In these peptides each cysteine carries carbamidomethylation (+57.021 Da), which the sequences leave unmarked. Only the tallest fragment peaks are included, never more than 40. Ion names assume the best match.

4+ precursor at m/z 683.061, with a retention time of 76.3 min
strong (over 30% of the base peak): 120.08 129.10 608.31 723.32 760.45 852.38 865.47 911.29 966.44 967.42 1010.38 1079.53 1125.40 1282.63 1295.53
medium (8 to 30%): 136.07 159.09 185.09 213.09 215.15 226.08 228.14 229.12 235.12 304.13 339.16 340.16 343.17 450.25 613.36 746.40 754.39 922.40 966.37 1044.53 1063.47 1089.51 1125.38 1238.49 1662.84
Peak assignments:
450.25	y(3) +FQR
608.31	y(5) +GT
852.38	y(7) +ED
966.44	y(8) +N
1079.53	y(9) +I
1089.51	y(19)²⁺
1010.38	b(9)
1125.40	b(10) +D
1238.49	b(11) +L
1295.53	b(12) +G
120.08	imm F
Best hit: NGQDHDEDVDLGELIINEDGTFQR 70%; alternatively NGQDHDEDVDLGEIIINEDGTFQR 20%
Leucine and isoleucine cannot be told apart here.
Precursor neutral mass: 2728.215 Da

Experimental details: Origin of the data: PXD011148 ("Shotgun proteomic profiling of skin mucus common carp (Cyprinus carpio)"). The biological material was derived from Cyprinus carpio. Sample conditions: material: skin mucus; treatment: non-exposed control; group: non-exposed control. Cleavage enzyme: trypsin. The instrument in this experiment was TripleTOF 5600.